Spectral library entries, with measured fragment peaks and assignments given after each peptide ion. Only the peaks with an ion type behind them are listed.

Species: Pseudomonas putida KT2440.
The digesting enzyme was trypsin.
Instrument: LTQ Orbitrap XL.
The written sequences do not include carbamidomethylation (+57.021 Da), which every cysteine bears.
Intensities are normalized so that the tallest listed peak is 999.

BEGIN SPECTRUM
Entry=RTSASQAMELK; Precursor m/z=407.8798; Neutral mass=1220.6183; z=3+
Mass         Relative     annotation
86.097       999          Imm-L/I
101.071      94           Imm-Q
129.102      388          y1-H2O
130.086      86           y1-NH3
147.112      470          y1
260.195      165          y2
345.188      83           b3
388.228      89           a4
416.224      346          b4
485.247      96           b5-H2O
503.261      83           b5
520.279      169          y4
591.314      218          y5
702.341      91           b7
END SPECTRUM
Confidence in the match: 99%

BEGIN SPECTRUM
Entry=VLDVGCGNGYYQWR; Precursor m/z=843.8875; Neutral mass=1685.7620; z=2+
Mass         Relative     annotation
175.118      182          y1
185.165      397          a2
213.160      244          b2
328.186      900          b3
361.199      334          y2
489.254      111          y3
652.318      227          y4
872.402      223          b9
986.451      33           y7
1043.469     438          y8
1203.497     283          y9
1260.520     999          y10
1359.585     127          y11
1474.607     311          y12
END SPECTRUM
Confidence in the match: 99%